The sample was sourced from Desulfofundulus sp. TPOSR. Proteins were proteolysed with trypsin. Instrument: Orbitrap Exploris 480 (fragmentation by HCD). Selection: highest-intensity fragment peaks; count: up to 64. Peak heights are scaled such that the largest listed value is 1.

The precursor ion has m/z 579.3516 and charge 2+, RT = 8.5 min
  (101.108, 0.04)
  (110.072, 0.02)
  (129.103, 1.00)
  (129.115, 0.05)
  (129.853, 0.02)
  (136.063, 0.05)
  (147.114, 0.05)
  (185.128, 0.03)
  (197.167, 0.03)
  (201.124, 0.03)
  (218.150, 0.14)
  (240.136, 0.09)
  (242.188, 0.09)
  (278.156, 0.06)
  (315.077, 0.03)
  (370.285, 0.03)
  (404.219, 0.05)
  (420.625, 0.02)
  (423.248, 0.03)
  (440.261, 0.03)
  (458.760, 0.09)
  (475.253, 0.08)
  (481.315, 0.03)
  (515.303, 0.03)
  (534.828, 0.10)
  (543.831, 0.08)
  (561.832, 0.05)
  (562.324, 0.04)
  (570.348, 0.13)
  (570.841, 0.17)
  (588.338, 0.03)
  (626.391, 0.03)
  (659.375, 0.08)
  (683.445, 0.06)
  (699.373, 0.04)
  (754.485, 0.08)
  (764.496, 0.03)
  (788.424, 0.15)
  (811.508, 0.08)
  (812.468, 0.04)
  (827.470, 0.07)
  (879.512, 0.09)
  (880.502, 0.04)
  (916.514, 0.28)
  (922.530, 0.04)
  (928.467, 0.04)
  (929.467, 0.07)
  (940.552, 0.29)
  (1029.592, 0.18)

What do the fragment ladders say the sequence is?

The 2+ precursor at m/z 579.3516 corresponds to a neutral mass of 1156.689 Da.

Beginning at water plus a proton (19.018), read the y ions from the C-terminus:
y2 218.150: +199.132 = a gap that may be A + K (this step gives no order)
y(n) 404.219: +186.069 = a gap that may be W, or A + D, or E + G (this step gives no order)
y(n) 475.253: +71.034 = A
y(n) 588.338: +113.085 = L/I
y(n) 659.375: +71.037 = A
y(n) 788.424: +129.049 = E
y(n) 916.514: +128.090 = K
y(n) 1029.592: +113.078 = L/I
Final y -> MH+: 128.10 = K

Starting from a proton (1.007), the b series reads from the N-terminus:
b2 242.188: +241.181 = a gap that may be K + L/I (this step gives no order)
b3 370.285: +128.097 = K
b(n) 683.445: +313.160 = an unread stretch
b(n) 754.485: +71.040 = A
b(n) 811.508: +57.023 = G
b(n) 940.552: +129.044 = E
What is left from the last b ion to MH+ less water: 199.13 = a gap that may be A + K (this step gives no order)

So far the sequence reads KLKEALAGE<gap 199.132>, with masses in place of the unread parts. Leu and Ile weigh the same, so both are written L.

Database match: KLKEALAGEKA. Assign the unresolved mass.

The gap of 199.132 is KA, calculated 199.132.
Peptide mass: 1156.682 Da (calculated).

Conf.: 99%
What each peak is: 940.552 b9, 916.514 y9, 1029.592 y10, 570.841 precursor-NH3²⁺, 788.424 y8, 218.150 y2, 570.348 precursor-H2O²⁺, 534.828 b10²⁺, 242.188 b2, 458.760 y9²⁺, 811.508 b8, 659.375 y7, 754.485 b7, 475.253 y5, 683.445 b6, 404.219 y4, 101.108 a1, 922.530 b9-H2O, 515.303 y10²⁺, 588.338 y6, 481.315 b4-H2O, 185.128 AL internal, 370.285 b3, 201.124 y2-NH3